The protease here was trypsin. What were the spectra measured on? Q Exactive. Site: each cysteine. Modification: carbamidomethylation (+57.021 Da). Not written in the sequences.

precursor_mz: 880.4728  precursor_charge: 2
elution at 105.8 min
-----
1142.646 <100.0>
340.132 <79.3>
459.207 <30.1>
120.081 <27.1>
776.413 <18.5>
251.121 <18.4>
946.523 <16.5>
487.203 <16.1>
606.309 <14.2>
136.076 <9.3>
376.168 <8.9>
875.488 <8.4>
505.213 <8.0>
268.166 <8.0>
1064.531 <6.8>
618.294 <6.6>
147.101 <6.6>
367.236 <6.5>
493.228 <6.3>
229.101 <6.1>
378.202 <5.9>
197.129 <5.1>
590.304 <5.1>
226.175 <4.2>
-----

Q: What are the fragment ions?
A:
- 1142.646: y12
- 340.132: b3-H2O
- 120.081: imm(F)
- 776.413: y8
- 946.523: y10
- 487.203: b4-H2O
- 606.309: y6
- 376.168: int PMF
- 875.488: y9
- 505.213: b4
- 268.166: int PVA
- 618.294: b5
- 367.236: int PVAV
- 493.228: y5
- 229.101: int PM
- 378.202: y4
- 197.129: int PV
- 590.304: a5

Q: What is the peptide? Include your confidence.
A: EPMFIPVAVGLLDSSGK
Estimated confidence: high

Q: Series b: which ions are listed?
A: b4 and b5.

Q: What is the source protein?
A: Peptidase M1 alanyl aminopeptidase C-terminal domain-containing protein (A0A3Q7HW79), residues 90 to 106.

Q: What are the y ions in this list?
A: y4, y5, y6, y8, y9, y10 and y12.